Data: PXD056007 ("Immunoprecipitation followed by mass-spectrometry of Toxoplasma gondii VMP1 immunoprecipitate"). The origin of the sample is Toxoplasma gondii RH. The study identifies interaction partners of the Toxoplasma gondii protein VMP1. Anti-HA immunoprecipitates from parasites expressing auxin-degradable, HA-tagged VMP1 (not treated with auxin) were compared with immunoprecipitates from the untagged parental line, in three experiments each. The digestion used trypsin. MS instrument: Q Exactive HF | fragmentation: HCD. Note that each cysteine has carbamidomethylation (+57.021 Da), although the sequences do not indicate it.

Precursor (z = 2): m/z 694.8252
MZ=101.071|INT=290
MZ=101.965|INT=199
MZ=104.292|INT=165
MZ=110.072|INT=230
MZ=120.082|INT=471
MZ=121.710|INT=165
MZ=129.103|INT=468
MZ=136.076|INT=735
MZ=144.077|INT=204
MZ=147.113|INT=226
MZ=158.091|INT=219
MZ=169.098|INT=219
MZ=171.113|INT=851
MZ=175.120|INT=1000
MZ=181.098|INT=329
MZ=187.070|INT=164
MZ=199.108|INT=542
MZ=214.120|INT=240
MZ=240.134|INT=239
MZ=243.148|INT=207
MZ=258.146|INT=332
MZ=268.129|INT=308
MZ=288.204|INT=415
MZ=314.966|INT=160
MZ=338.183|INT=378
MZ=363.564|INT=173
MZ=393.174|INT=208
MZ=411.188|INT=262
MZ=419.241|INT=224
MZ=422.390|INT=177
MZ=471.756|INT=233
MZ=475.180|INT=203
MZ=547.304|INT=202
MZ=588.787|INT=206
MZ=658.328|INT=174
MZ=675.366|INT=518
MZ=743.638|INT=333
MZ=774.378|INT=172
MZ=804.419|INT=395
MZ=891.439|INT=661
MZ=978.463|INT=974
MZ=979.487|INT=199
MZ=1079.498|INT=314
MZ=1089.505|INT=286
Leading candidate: [Gln->pyro-Glu]-QTPTSSEQQMLR
Conf.: secure
Also possible: nothing close
Mods: cyclisation to pyroglutamate on the N-terminus
Molecular formula: C56H93N17O22S
Precursor error: -3.1 ppm
Share of listed intensity explained: 41%
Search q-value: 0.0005
Protein match: Rhoptry neck protein 8 (TGRH88_017600, B7UDF2)
Taxon: Toxoplasma gondii
Stretches of unproven order: Q1-T2
Marked peaks: 175.120 (y1), 978.463 (y8), 891.439 (y7), 675.366 (y5), 288.204 (y2), 804.419 (y6), 1079.498 (y9), 101.071 (immonium Q), 411.188 (b4), 419.241 (y3), 158.091 (y1-NH3), 393.174 (b4-H2O), 588.787 (y10^2), 547.304 (y4), 658.328 (y5-NH3)